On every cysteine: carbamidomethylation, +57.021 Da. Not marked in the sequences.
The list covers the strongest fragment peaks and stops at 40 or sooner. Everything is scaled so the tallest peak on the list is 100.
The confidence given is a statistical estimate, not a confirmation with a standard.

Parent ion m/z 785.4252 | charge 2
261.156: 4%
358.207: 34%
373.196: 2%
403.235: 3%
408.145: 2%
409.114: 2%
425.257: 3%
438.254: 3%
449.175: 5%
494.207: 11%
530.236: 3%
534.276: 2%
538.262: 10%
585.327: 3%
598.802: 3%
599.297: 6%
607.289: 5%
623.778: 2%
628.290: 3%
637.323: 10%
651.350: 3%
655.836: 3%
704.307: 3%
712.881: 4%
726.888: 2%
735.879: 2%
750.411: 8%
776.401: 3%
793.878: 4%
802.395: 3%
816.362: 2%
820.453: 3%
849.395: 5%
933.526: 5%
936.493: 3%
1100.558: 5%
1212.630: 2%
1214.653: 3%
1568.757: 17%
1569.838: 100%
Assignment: VTAEHVLWYIPNK - high
Modifications: none
Chemical formula: C75H112N18O19
Calculated mass: 1568.8351 Da
Intensity explained: 61%
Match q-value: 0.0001
From protein: CDP-diacylglycerol--inositol 3-phosphatidyltransferase (PIS1, P06197)
Location: 10-22
Taxon: Saccharomyces cerevisiae
Observed mass: 1568.836 Da
Residues the ladder does not order: T2-E4, Y9-I10, N12-K13
Identified fragments: {"261.156": "y2", "358.207": "y3", "538.262": "b5", "585.327": "y9++", "637.323": "b6", "726.888": "y12-H2O++", "735.879": "y12++", "750.411": "b7", "933.526": "y7", "936.493": "b8", "1212.630": "b10", "1569.838": "p"}

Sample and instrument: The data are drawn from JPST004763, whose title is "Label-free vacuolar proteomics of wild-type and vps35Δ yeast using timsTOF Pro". The sample under study is from Saccharomyces cerevisiae. Conditions of this sample: strain: BY4741; material: isolated vacuoles; genotype: vps35 deletion; time: stationary phase. For digestion, trypsin was used. Acquired on timsTOF Pro.